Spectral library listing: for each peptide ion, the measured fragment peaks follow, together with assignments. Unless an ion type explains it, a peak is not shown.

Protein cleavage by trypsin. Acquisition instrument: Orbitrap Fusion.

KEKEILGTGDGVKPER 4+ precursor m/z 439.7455
mz: 175.118, height: 9, ion: y1
mz: 240.134, height: 6, ion: b2-18
mz: 258.144, height: 3, ion: b2
mz: 265.158, height: 4, ion: y4(2+)
mz: 306.173, height: 3, ion: b5-17(2+)
mz: 314.687, height: 5, ion: b5(2+)
mz: 331.124, height: 4, ion: internal-GTGD
mz: 343.203, height: 22, ion: y6(2+)
mz: 371.227, height: 5, ion: b6(2+)
mz: 400.716, height: 4, ion: y7(2+)
mz: 401.214, height: 43, ion: y3
mz: 429.227, height: 20, ion: y8(2+)
mz: 435.490, height: 8, ion: prec-17(4+)
mz: 435.739, height: 6, ion: prec-17(4+) 13C
mz: 479.751, height: 19, ion: y9(2+)
mz: 497.272, height: 6, ion: b4-18
mz: 498.258, height: 6, ion: b4-17
mz: 499.257, height: 18, ion: y10-18(2+)
mz: 500.268, height: 4, ion: internal-EKEI
mz: 508.262, height: 100, ion: y10(2+)
mz: 515.281, height: 4, ion: b4
mz: 529.309, height: 20, ion: y4
mz: 564.804, height: 27, ion: b11(2+)
mz: 610.356, height: 5, ion: b5-18
mz: 611.343, height: 7, ion: b5-17
mz: 628.368, height: 15, ion: b5
mz: 685.398, height: 14, ion: y6
mz: 857.446, height: 9, ion: y8
Est. probability: 99%